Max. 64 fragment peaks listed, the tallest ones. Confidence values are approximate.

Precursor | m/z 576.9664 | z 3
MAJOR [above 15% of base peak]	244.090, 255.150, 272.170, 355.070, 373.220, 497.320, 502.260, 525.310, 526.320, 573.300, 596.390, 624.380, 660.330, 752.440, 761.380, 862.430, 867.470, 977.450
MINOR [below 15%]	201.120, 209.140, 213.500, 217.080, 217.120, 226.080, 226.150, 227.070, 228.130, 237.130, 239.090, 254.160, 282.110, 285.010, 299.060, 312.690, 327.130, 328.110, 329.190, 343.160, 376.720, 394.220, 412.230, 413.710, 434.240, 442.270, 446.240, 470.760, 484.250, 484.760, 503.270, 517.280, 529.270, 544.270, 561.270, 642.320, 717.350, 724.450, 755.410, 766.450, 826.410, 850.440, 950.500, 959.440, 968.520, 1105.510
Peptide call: RPASLVQDTTSAETPR
Estimated probability: 99%
Other contenders: -
Modifications: none; Calculated mass: 1727.8802 Da; Precursor mass error: -1.6 ppm; Backbone bonds with an ion: 12 of 15; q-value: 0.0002; Taxon: Rattus norvegicus; Residues whose order the peaks leave open: R1-P2, A3-S4, P15-R16
Marked peaks: b6 624.38, b5 525.31, y6 660.33, y7 761.38, y5 573.30, b8 867.47, y4 502.26, a6 596.39, y9 977.45, a5 497.32, y3 373.22, y2-NH3 255.15, b7 752.44, y8 862.43, y2 272.17, int. QD 244.09, b4 412.23, b8²⁺ 434.24, b9 968.52, b6²⁺ 312.69, b9-H2O 950.50, b9²⁺ 484.76, y10 1105.51, b2-NH3 237.13, y6-H2O 642.32, a7 724.45, y9-H2O 959.44, int. DT 217.08, y4-H2O 484.25, b7²⁺ 376.72, b2 254.16, b4-H2O 394.22, b8-NH3 850.44, int. VQD 343.16

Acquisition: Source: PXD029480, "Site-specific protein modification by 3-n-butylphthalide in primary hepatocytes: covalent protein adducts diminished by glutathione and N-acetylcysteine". Origin (species): Rattus norvegicus. Cleaved with trypsin. MS instrument: Q Exactive HF-X.